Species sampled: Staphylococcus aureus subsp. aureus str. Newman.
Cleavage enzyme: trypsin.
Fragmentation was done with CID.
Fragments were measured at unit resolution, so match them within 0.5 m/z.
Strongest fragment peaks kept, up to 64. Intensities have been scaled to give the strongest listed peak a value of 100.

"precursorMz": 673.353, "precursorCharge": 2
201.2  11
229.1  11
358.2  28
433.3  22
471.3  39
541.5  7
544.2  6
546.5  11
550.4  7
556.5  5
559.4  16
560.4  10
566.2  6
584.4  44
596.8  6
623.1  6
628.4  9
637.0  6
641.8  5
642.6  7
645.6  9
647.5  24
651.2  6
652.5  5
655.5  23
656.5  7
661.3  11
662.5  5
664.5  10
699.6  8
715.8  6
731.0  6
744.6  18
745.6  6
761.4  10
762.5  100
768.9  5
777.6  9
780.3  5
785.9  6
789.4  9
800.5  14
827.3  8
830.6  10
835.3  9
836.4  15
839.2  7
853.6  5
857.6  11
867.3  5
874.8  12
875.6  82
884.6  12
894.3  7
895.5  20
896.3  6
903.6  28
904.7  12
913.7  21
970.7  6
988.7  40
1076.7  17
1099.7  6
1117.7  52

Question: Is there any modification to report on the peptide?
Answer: Yes, it carries a heavy SILAC label on K11.

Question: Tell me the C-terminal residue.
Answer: The residue is lysine (K).

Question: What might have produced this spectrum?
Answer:
1. DIELLDTLYDK(+8.01) | secure, 99%

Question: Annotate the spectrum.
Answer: a2 = 201.2, b2 = 229.1, b3 = 358.2, y3 = 433.3, b4 = 471.3, y4 = 546.5, y9-H2O(2+) = 550.4, a5 = 556.5, y9(2+) = 559.4, b5 = 584.4, y5 = 647.5, prec-H2O(2+) = 664.5, b6 = 699.6, y6-H2O = 744.6, y6-H2O isotope = 745.6, y6 = 762.5, b7 = 800.5, y7-H2O = 857.6, y7 = 875.6, b8-H2O = 895.5, b8-H2O isotope = 896.3, b8 = 913.7, y8-H2O = 970.7, y8 = 988.7, b9 = 1076.7, y9-H2O = 1099.7, y9 = 1117.7

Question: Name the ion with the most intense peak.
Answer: At m/z 762.5: y6, corresponding to the last 6 residues (DTLYDK), charge 1+.

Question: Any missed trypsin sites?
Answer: None present.